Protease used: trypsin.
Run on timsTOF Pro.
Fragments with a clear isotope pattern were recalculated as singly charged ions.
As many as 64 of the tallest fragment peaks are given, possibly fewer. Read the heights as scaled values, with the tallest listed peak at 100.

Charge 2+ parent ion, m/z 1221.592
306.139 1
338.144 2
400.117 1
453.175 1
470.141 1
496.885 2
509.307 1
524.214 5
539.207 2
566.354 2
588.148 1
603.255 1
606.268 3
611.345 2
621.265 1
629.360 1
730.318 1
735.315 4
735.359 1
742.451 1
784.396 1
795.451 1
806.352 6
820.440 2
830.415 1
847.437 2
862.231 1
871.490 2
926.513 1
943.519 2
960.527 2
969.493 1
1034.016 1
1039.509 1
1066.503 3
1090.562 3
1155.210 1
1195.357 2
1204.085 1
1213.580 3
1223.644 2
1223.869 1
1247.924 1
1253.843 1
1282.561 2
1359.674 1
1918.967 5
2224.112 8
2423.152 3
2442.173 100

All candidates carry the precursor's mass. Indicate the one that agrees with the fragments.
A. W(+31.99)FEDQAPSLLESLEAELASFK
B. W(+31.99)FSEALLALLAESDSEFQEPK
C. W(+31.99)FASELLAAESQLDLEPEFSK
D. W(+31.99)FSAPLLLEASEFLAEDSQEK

D

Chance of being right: 90%
Marked peaks: a2 at 338.144, b3 at 453.175, b4 at 524.214, int PLLLE at 566.354, b5-18 at 603.255, y5 at 606.268, b5 at 621.265, y6 at 735.315, y7 at 806.352, b7 at 847.437, b8 at 960.527, y9 at 1066.503, y11 at 1282.561, y17 at 1918.967, y20 at 2224.112, prec at 2442.173